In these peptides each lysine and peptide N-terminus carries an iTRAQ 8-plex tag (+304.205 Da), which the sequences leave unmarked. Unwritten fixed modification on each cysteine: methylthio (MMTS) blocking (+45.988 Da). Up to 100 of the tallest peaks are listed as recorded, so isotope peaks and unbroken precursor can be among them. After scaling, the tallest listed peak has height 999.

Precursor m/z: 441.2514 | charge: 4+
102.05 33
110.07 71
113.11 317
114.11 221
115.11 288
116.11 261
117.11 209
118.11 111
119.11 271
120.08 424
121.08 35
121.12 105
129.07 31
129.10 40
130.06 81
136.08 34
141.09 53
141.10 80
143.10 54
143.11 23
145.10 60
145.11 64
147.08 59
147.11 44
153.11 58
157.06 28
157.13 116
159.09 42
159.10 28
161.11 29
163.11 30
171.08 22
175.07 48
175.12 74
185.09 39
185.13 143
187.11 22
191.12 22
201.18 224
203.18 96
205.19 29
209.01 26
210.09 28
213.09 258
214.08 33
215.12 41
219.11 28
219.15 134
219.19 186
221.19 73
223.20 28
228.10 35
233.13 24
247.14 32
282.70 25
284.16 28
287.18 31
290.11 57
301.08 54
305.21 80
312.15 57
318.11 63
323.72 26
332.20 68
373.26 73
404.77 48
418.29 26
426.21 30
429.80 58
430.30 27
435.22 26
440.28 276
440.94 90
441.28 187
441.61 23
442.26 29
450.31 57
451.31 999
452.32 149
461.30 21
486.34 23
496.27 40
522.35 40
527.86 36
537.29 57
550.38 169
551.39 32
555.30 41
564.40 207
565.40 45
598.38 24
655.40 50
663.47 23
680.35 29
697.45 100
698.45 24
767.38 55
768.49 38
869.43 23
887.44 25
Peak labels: 451.31: y1 | 113.11: reporter ion | 115.11: reporter ion | 119.11: reporter ion | 116.11: reporter ion | 114.11: reporter ion | 117.11: reporter ion | 564.40: y2 | 452.32: y1 isotope | 118.11: reporter ion | 121.12: reporter ion | 305.21: cleaved tag | 312.15: internal PDV | 565.40: y2 isotope | 136.08: Imm-Y | 323.72: y3-NH3²⁺ | 887.44: b6 | 282.70: y2²⁺ | 869.43: b6-H2O | 663.47: y3
Peptide: SSGTSYPDVLK (prob. 95%)
PTMs: only the fixed ones | Precursor mass error: -0.3 ppm | Share of listed intensity explained: 40% | Bonds covered: 4 of 10 | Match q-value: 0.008 | Source protein: Serine protease 1 (PRSS1, P00760) | Species: Bos taurus | Observed mass: 1760.976 Da | Order not fixed by the main ion series: S1-Y6, P7-D8

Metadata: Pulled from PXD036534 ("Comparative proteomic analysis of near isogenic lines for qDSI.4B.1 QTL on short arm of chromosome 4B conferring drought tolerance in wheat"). The sample was obtained from Triticum aestivum. Recorded for this sample: strain: near-isogenic line pair qDSI.4B.1-8; material: flag leaf; time: 7 days after anthesis; fraction: 8. Cleaved with trypsin. These spectra were measured on Q Exactive HF.